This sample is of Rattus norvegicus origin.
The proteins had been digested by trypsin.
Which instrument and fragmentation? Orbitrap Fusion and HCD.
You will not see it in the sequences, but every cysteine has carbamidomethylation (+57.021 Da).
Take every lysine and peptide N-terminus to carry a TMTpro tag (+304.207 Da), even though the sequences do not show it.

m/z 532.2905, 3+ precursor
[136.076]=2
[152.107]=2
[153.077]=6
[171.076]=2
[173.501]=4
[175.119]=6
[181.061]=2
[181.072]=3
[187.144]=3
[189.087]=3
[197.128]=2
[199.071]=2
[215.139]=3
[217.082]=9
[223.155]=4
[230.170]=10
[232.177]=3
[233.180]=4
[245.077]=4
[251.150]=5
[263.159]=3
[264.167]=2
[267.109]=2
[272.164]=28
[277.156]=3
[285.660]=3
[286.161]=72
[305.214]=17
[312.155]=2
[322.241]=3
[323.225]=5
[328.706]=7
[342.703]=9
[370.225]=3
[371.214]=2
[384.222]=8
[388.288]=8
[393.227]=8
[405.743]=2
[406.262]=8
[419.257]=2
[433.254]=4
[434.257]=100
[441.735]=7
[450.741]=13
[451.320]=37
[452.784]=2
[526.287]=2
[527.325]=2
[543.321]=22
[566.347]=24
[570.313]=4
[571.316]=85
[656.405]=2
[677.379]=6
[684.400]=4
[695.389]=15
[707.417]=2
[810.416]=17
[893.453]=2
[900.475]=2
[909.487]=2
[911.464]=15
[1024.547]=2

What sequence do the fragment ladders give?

Precursor m/z 532.2905, charge 3+, neutral mass 1593.850 Da.

The y ions, taken from the C-terminus, build up from water plus a proton (19.018):
y1 451.320: +432.302 = K(+304.21)
y2 566.347: +115.027 = D
y3 695.389: +129.042 = E
y4 810.416: +115.027 = D
y5 911.464: +101.048 = T
y6 1024.547: +113.083 = L/I
Interval from the last y ion to the full peptide (MH+): 570.31 = maybe E + H, after taking off the terminal +304.21; order not shown

Take a proton (1.007) as the start and read the b series from the N-terminus:
b1 434.257: +433.250 = E with the terminal +304.21
b2 571.316: +137.059 = H
b3 684.400: +113.084 = L/I
b5 900.475: +216.075 = maybe D + T, or E + S; order not shown
Remaining mass between the last b ion and MH+ - H2O: 676.37 = unidentified residues

The sequence assigned to this spectrum is EHLTDEDK, and its computed mass is 1593.850 Da. The steps do not tell L from I, so the letters chosen there are not shown by the ladders.

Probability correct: 0.99
Fragment assignments:
y1 451.320
y2 566.347
y3 695.389
y4 810.416
y5 911.464
y6 1024.547
b1 434.257
b2 571.316
b2(2+) 286.161
b3 684.400
b3(2+) 342.703
b4(2+) 393.227
b5 900.475
b5(2+) 450.741
y3-H2O 677.379
y5-H2O 893.453
b2-H2O(2+) 277.156
b4-H2O(2+) 384.222
b5-H2O(2+) 441.735
a1 406.262
a2 543.321
a3 656.405
prec-H2O(3+) 526.287
internal-LT-CO 187.144
internal-TD-CO 189.087
internal-LT-H2O 197.128
internal-TD-H2O 199.071
internal-LT 215.139
internal-TD 217.082
internal-HL-CO 223.155
internal-DE 245.077
internal-HL 251.150
tag ion 305.214